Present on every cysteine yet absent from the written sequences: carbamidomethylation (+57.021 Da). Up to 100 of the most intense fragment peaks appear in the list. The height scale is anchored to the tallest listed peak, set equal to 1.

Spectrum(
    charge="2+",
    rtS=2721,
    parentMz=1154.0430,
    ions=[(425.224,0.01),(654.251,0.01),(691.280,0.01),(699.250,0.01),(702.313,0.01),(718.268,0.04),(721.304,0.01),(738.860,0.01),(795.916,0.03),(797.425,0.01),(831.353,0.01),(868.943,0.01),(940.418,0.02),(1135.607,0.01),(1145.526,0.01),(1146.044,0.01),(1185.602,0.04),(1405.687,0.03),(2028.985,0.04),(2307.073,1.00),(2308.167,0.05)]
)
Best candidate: YDEYFLAGYSQGAHAAMATLK, 90%
Mods: none; Calculated mass: 2306.0678 Da; Precursor mass error: +1.6 ppm; Bond coverage: 6 of 20; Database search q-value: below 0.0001; Order not fixed by the main ion series: Y1-D2, E3-Y4, G8-Y9, S10-K21
Annotated peaks:
718.27,b5
738.86,y15^2
831.35,b6
868.94,y17^2
1145.53,parent-NH3^2
1185.60,y12
1405.69,y14
2028.99,y19
2307.07,parent

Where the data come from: The specimen is from Chryseobacterium nematophagum. Sample details: material: culture supernatant (secreted proteins); genotype: wild type; time: overnight culture; extract: TCA precipitation. Protein cleavage by trypsin. Tandem mass spectra were obtained on timsTOF HT.